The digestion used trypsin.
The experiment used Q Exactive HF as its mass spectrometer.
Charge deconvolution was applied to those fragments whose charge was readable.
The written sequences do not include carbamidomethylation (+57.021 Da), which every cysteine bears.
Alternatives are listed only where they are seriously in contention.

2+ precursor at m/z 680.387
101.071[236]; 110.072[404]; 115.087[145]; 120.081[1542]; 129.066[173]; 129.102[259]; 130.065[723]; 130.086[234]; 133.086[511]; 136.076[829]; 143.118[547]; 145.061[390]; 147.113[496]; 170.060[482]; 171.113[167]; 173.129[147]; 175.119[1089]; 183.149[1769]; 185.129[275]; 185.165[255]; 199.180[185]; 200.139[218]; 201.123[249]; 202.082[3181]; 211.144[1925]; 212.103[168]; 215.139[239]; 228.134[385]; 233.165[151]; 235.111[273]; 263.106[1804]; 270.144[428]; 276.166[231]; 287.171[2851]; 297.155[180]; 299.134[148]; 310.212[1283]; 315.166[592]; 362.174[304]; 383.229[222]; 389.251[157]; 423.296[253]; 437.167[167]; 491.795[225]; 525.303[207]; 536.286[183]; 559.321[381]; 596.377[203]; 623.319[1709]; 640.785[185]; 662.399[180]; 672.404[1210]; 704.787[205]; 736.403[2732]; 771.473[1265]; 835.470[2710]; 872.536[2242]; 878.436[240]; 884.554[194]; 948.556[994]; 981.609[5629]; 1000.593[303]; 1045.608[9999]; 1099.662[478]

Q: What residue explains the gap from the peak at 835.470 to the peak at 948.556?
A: The distance between the peaks is 113.086, which fits the residue mass of leucine or isoleucine (L/I), 113.084.

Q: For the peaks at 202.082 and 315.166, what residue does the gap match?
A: gap=113.084; residue=leucine or isoleucine (L/I); residue mass=113.084

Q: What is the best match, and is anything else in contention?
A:
  SGGLPLVLSM(+15.99)LTR	99%

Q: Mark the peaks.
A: y9 (1045.608); y9-CH4SO (981.609); b3 (202.082); a4 (287.171); y6 (736.403); y7 (835.470); int. LP (211.144); int. LP-CO (183.149); y5 (623.319); int. PLV (310.212); y7-CH4SO (771.473); y6-CH4SO (672.404); y1 (175.119); y8 (948.556); b4 (315.166); int. GL-CO (143.118); b2 (145.061); int. GGL (228.134); y5-CH4SO (559.321); int. M(+15.99)LT (362.174); int. LPLV (423.296); int. LS (201.123); int. LT (215.139); y2 (276.166); b6 (525.303); y8-CH4SO (884.554); y4 (536.286); b4-H2O (297.155); int. GL (171.113); y3 (389.251); int. LS-CO (173.129)

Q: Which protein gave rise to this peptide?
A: Ubiquitin carboxyl-terminal hydrolase 9X (USP9X, Q93008), residues 1120 to 1132.

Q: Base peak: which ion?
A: At m/z 1045.608 the ion is y9, which denotes the last 9 residues (PLVLSMLTR), charge 1+.